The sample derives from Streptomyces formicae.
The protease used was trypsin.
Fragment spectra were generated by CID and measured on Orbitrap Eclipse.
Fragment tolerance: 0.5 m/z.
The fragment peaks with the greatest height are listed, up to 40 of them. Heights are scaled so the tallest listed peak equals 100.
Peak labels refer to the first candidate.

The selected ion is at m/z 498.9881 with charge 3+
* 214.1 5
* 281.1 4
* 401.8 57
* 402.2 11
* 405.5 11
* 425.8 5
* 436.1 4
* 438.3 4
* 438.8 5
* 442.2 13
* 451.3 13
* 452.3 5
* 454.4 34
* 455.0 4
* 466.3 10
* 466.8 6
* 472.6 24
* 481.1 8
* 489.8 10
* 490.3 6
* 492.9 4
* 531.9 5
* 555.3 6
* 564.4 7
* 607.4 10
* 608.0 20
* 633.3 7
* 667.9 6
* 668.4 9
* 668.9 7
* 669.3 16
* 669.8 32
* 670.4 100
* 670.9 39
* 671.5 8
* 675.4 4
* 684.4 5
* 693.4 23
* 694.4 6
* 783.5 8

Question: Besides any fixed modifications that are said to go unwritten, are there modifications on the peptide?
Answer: Yes, the following: a TMTpro tag on the N-terminus and a TMTpro tag on K7.

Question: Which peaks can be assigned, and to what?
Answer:
* 401.8 = b4++
* 451.3 = y1
* 452.3 = y1 13C
* 466.3 = b5++
* 564.4 = y2
* 669.3 = b3-H2O
* 670.4 = b3-NH3
* 675.4 = y3-H2O
* 693.4 = y3
* 694.4 = y3 13C

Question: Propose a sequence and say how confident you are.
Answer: [TMTpro]-RLLDELK[TMTpro] (prob. 95%)

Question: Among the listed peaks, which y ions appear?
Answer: y1, y2 and y3.

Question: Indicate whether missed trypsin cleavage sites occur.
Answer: 1 skipped, after R1.

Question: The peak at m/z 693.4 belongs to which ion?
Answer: What appears at m/z 693.4 is y3, namely the last 3 residues (ELK), charge 1+.